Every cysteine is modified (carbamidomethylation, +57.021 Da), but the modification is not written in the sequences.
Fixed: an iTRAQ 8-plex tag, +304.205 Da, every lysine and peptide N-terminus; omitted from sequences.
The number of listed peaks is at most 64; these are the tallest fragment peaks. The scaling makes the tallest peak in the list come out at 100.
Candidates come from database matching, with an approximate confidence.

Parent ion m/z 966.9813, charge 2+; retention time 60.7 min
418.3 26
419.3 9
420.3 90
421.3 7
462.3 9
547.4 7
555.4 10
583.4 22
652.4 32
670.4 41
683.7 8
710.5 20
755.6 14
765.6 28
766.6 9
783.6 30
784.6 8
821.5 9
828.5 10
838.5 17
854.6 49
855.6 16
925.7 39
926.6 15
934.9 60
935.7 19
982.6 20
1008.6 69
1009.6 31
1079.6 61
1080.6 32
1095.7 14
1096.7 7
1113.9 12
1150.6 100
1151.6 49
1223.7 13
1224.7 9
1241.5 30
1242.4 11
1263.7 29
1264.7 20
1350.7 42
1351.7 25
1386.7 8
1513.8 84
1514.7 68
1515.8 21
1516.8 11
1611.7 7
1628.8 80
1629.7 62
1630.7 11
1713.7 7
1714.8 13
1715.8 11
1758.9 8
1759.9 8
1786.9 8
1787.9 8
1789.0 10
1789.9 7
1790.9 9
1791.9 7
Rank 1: DYSIAAGLQYEGGER [0.99]
Elemental formula: C77[13C]7H129N22[15N]O29
Monoisotopic mass: 1931.9532 Da
Error: -2.7 ppm
Explained intensity: 74%
Cleavages seen: 12 of 14
Labelled peaks:
- 418.3: y(4)
- 419.3: y(4) 13C
- 420.3: b(1)
- 421.3: b(1) 13C
- 547.4: y(5)
- 555.4: a(2)
- 583.4: b(2)
- 652.4: b(3)-H2O
- 670.4: b(3)
- 710.5: y(6)
- 755.6: a(4)
- 765.6: b(4)-H2O
- 766.6: b(4)-H2O 13C
- 783.6: b(4)
- 784.6: b(4) 13C
- 821.5: y(7)-NH3
- 838.5: y(7)
- 854.6: b(5)
- 855.6: b(5) 13C
- 925.7: b(6)
- 926.6: b(6) 13C
- 982.6: b(7)
- 1008.6: y(9)
- 1009.6: y(9) 13C
- 1079.6: y(10)
- 1080.6: y(10) 13C
- 1095.7: b(8)
- 1096.7: b(8) 13C
- 1150.6: y(11)
- 1151.6: y(11) 13C
- 1223.7: b(9)
- 1224.7: b(9) 13C
- 1263.7: y(12)
- 1264.7: y(12) 13C
- 1350.7: y(13)
- 1351.7: y(13) 13C
- 1386.7: b(10)
- 1513.8: y(14)
- 1514.7: y(14) 13C
- 1758.9: b(14)
- 1759.9: b(14) 13C

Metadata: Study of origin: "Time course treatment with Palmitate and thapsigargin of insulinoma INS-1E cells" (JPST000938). Taxonomy: Rattus rattus. Sample details: material: INS-1E insulinoma cells; strain: INS-1E. The protease here was trypsin. Run on LTQ Orbitrap Velos, fragmented with CID. Low-resolution MS/MS; allow 0.5 m/z on fragment masses.